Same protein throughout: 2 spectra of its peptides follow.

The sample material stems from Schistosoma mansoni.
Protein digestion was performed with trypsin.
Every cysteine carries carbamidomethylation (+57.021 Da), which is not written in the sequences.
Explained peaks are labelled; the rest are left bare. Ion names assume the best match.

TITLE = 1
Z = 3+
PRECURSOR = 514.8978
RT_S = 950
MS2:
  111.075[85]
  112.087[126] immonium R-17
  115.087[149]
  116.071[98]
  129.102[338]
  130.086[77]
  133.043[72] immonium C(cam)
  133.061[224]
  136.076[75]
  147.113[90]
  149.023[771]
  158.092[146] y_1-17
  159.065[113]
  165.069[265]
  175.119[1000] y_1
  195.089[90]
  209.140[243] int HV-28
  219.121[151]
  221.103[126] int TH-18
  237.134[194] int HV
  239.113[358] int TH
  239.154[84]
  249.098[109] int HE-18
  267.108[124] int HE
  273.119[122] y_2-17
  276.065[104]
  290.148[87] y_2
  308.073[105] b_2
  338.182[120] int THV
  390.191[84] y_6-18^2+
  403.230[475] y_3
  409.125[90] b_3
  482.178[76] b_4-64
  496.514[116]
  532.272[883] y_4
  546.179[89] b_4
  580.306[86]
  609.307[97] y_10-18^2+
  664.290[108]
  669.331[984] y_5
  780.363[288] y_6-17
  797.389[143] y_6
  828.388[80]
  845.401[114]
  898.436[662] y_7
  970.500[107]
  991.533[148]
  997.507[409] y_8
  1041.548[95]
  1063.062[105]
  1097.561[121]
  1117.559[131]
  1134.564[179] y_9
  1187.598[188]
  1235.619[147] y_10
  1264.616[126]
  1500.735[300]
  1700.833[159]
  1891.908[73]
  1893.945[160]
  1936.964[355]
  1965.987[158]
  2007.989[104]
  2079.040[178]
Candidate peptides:
1. M(ox)CTHVTQHEIDR [0.99]

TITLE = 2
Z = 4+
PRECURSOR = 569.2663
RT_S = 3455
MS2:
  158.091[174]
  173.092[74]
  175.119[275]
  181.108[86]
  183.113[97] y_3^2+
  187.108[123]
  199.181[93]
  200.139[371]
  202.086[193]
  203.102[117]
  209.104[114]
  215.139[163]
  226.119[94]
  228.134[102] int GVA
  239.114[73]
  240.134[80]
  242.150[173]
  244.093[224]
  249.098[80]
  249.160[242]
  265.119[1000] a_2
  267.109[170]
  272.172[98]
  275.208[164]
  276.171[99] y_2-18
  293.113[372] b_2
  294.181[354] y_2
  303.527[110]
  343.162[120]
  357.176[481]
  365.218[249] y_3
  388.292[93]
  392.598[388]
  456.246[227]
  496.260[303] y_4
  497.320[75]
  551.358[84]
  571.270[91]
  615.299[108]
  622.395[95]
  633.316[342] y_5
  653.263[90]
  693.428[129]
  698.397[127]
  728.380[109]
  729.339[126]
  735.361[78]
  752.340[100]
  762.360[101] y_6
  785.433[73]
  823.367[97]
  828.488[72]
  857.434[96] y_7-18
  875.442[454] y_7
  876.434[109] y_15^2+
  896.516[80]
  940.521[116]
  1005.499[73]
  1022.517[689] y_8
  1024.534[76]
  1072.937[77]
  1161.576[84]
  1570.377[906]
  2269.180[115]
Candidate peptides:
1. YETEHNNGVAHFLEHMAFK [0.99]

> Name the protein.
Mitochondrial-processing peptidase subunit beta (A0A3Q0KC72).

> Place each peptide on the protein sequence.
YETEHNNGVAHFLEHMAFK (74-92), MCTHVTQHEIDR (373-384).

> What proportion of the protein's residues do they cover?
Of the 474 residues in the protein, the peptides cover 31, or 7%.